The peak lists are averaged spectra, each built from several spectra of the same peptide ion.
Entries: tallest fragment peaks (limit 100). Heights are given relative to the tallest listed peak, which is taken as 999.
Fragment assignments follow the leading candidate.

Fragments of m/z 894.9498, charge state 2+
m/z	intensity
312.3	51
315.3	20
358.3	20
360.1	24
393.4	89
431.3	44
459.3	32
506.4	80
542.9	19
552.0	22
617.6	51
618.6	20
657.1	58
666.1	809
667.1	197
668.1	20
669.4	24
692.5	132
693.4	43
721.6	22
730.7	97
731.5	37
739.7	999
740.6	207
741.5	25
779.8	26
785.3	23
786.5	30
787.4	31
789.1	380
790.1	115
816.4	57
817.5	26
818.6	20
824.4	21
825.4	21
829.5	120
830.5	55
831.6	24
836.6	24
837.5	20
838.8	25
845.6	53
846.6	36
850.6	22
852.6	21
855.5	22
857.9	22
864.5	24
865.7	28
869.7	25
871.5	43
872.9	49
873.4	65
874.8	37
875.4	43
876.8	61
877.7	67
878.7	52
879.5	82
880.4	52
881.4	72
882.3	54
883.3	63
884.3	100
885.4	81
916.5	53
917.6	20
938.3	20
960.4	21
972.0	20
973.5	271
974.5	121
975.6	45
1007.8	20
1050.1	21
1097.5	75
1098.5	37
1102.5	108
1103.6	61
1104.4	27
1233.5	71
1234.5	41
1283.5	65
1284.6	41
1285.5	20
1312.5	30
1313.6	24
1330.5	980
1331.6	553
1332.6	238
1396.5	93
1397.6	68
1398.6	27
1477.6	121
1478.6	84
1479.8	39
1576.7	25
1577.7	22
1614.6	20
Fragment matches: 312.3: b3, 393.4: y3, 431.3: a4, 459.3: b4, 506.4: y4, 666.1: y11++, 669.4: b6-H2O, 692.5: y5, 693.4: y5 M+1, 739.7: y12++, 789.1: y13++, 816.4: b7, 817.5: b7 M+1, 829.5: y6, 830.5: y6 M+1, 855.5: b8-H2O, 873.4: b8, 916.5: y7, 917.6: y7 M+1, 960.4: b9, 973.5: y8, 974.5: y8 M+1, 1097.5: b10, 1098.5: b10 M+1, 1102.5: y9, 1103.6: y9 M+1, 1233.5: y10, 1234.5: y10 M+1, 1283.5: b11, 1284.6: b11 M+1, 1330.5: y11, 1331.6: y11 M+1, 1396.5: b12, 1397.6: b12 M+1, 1477.6: y12, 1478.6: y12 M+1, 1576.7: y13, 1577.7: y13 M+1
Top hit: VLVFPMEGSHWLSMR
ID confidence: 0.99
Runners-up: -
Chemical formula: C82H125N21O20S2
Stretches of unproven order: V1-L2, S13-R15

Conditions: The biological source of the sample is Rattus norvegicus. Precursors were fragmented using CID. Expect fragment mass errors of up to 0.5 m/z.